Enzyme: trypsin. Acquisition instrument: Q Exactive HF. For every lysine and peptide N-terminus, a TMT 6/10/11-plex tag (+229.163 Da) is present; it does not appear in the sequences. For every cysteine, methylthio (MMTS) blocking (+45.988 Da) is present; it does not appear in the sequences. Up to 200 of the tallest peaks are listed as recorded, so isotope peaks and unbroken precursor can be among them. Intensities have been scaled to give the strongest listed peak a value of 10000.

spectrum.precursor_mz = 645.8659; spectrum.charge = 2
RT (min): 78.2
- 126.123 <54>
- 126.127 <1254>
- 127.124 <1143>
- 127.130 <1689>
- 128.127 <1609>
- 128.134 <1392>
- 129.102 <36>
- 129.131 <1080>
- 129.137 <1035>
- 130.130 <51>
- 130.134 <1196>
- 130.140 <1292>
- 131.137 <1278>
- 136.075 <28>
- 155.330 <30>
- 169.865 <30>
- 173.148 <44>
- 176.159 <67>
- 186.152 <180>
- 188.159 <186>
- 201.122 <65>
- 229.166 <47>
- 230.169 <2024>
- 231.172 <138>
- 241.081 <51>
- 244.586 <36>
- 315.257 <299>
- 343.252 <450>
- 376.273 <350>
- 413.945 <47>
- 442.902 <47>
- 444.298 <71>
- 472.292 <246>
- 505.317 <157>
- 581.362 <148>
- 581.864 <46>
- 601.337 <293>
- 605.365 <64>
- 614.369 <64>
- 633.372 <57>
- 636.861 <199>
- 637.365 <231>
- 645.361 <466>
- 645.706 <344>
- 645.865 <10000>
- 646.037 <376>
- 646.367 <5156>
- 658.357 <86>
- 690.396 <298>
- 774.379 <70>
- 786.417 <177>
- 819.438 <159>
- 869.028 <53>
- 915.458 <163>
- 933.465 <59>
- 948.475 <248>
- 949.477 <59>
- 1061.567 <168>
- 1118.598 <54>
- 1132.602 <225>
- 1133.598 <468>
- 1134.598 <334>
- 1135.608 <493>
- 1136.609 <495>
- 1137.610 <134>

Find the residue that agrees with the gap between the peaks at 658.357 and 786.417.
The spacing of 128.060 matches glutamine (Q), whose residue mass is 128.059.

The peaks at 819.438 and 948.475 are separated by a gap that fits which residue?
The residue mass of glutamate (E) is 129.043, which matches the gap of 129.037.

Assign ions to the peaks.
reporter	126.123
reporter	126.127
reporter	127.124
reporter	127.130
reporter	128.127
reporter	128.134
reporter	129.131
reporter	129.137
reporter	130.130
reporter	130.134
reporter	130.140
reporter	131.137
tag ion	230.169
tag ion M+1	231.172
a1+	315.257
b1+	343.252
y1+	376.273
a2+	444.298
b2+	472.292
y2+	505.317
b3+	601.337
y3+	633.372
precursor-H2O++	636.861
precursor-H2O++ M+1	637.365
precursor++	645.865
precursor++ M+1	646.367
b4+	658.357
y4+	690.396
b5+	786.417
y5+	819.438
b6+	915.458
y6+	948.475
y6+ M+1	949.477

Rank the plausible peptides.
LEEGQEK [confident]

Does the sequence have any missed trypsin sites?
Missed sites: 0.

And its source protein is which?
Perilipin (Plin3, A0A8I6A147, Rattus norvegicus), residues 300 to 306.

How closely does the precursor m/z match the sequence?
The calculated m/z equals 645.8689; accordingly, the error equals -4.7 ppm.

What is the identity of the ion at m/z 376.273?
Ion y1+ is the peak at m/z 376.273: the last residue (K), charge 1+.